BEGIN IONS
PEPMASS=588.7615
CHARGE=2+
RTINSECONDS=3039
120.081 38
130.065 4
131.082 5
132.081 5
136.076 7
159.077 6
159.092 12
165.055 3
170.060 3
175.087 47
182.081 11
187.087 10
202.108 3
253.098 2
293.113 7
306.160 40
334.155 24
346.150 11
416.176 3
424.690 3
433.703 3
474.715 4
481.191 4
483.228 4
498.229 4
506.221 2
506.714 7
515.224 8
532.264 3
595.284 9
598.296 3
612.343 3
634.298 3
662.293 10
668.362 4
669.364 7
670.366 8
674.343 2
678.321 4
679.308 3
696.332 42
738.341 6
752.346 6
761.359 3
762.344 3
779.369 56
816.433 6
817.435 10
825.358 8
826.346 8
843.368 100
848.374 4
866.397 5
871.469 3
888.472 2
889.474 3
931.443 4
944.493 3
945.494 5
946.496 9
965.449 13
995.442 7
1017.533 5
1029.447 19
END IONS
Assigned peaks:
m/z 182.081: y1 +Y
m/z 595.284: y4 +RQE
m/z 696.332: y5 +T
m/z 843.368: y6 +M(ox)
m/z 1029.447: y7 +W
m/z 515.224: y7^2
m/z 334.155: b2 +FW
m/z 481.191: b3 +M(ox)
m/z 738.341: b5 +TR
m/z 866.397: b6 +Q
m/z 433.703: b6^2
m/z 995.442: b7 +E
m/z 498.229: b7^2
m/z 293.113: y2-H2O
m/z 678.321: y5-H2O
m/z 679.308: y5-NH3
m/z 779.369: y6-CH4SO
m/z 825.358: y6-H2O
m/z 826.346: y6-NH3
m/z 965.449: y7-CH4SO
m/z 483.228: y7-CH4SO^2
m/z 506.221: y7-H2O^2
m/z 506.714: y7-NH3^2
m/z 674.343: b5-CH4SO
m/z 931.443: b7-CH4SO
m/z 306.160: a2
m/z 120.081: imm. F
m/z 136.076: imm. Y
m/z 159.092: imm. W
Possible peptides:
  FWM(ox)TRQEY: very high, 99%
Modifications: oxidation on M3 | Elemental formula: C54H73N13O15S | Precursor error: +1.2 ppm | Bond coverage: 7 of 7 | From protein: Actin-related protein 2 (ACTR2, P61160) | Protein positions: 371-378

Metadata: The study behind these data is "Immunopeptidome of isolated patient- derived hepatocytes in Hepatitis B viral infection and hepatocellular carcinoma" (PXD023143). The material is from Homo sapiens. Experimental condition: extract: HLA-I bound peptides (immunoprecipitation). Protease treatment was omitted before the peptides were measured. MS/MS on Orbitrap Fusion Lumos, fragmentation by HCD.